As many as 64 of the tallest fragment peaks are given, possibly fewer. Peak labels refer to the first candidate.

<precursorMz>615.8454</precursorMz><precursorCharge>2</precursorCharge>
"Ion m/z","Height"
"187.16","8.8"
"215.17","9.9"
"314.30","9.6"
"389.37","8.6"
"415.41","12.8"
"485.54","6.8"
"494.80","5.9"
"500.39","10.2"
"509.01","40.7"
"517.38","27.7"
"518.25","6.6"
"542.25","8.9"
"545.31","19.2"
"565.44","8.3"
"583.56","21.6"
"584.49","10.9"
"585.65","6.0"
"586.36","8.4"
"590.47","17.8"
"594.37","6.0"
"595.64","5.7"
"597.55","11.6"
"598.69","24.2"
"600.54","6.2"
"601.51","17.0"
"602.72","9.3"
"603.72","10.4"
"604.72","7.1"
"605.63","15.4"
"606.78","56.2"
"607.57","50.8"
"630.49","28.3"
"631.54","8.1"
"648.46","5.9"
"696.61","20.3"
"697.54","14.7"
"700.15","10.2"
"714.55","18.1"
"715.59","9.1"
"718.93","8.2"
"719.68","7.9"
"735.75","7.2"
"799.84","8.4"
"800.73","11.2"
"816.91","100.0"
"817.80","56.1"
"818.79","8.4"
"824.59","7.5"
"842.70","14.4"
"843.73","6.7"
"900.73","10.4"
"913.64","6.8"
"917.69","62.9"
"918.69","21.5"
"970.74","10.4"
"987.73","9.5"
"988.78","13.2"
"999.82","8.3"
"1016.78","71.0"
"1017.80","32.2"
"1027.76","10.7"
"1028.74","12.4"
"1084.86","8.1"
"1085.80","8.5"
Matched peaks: y3 = 389.37, y4 = 517.38, y5 = 630.49, y7 = 917.69, y8 = 1016.78, y8²⁺ = 509.01, y9²⁺ = 565.44, b2 = 215.17, b3 = 314.30, b4 = 415.41, b5 = 601.51, b6 = 714.55, b7 = 842.70, b8 = 970.74, b9 = 1084.86, y4-NH3 = 500.39, b5-H2O = 583.56, b6-H2O = 696.61, b7-H2O = 824.59, precursor-H2O²⁺ = 606.78, y4 M+1 = 518.25, b5-H2O M+1 = 584.49, y5 M+1 = 631.54, b6 M+1 = 715.59, b7 M+1 = 843.73, y7 M+1 = 918.69, y8 M+1 = 1017.80
Candidates, best first:
* TIVTWLQQNK (prob. 99%)
Modifications: none
Formula: C56H91N15O16
Error: -0.5 ppm
Cleavages seen: 9 of 9
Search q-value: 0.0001
Neutral mass: 1229.676 Da

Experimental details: Species sampled: Selaginella moellendorffii. The sample: run type: fraction series; material: green tissue; extract: native protein extract, size exclusion chromatography; fraction: SEC fraction 26. The proteins underwent trypsin digestion. Spectra from Orbitrap Fusion Lumos. Fragment masses are of low resolution, good to about 0.5 m/z.